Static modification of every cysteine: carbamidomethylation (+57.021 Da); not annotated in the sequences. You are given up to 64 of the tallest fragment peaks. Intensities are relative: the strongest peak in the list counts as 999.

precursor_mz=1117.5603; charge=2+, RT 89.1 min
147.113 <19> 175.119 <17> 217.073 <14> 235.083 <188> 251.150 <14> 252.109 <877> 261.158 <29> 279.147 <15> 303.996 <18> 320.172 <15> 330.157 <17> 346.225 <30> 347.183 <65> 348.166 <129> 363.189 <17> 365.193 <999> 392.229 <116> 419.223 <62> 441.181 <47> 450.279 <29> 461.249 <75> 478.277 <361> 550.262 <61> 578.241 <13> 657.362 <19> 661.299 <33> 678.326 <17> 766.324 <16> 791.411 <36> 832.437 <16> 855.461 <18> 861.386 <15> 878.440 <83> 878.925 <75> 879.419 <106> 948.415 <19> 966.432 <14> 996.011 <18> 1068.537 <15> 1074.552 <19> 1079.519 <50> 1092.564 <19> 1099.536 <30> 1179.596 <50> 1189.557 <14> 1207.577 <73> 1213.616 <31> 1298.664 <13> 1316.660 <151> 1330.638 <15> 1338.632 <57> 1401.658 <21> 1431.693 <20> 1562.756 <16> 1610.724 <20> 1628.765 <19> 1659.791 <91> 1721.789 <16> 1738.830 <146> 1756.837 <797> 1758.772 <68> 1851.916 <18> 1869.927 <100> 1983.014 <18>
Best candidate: NHILPPMDHSTISLQMGTNK
Match confidence: near certain, 99%
Modified residues: none | Formula: C95H156N28O30S2 | Share of listed intensity explained: 83% | Cleavages seen: 16 of 19 | Stretches of unproven order: N1-H2, T11-I12, G17-T18
Explained peaks:
mz,ion
147.113,y1
261.158,y2
419.223,y4
550.262,y5
678.326,y6
791.411,y7
878.440,y8
1092.564,y10
1179.596,y11
1316.660,y12
1431.693,y13
1562.756,y14
1659.791,y15
1756.837,y16
878.925,y16^2+
1869.927,y17
1983.014,y18
252.109,b2
365.193,b3
478.277,b4
661.299,y6-NH3
1074.552,y10-H2O
1298.664,y12-H2O
1738.830,y16-H2O
1851.916,y17-H2O
235.083,b2-NH3
347.183,b3-H2O
348.166,b3-NH3
461.249,b4-NH3
450.279,a4
251.150,int HI
441.181,int PPMD
578.241,int PPMDH

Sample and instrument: Source species: Homo sapiens. Experimental condition: material: primary meningeal cells; extract: tryptic digest, total proteome. Protease: trypsin. Run on Q Exactive HF.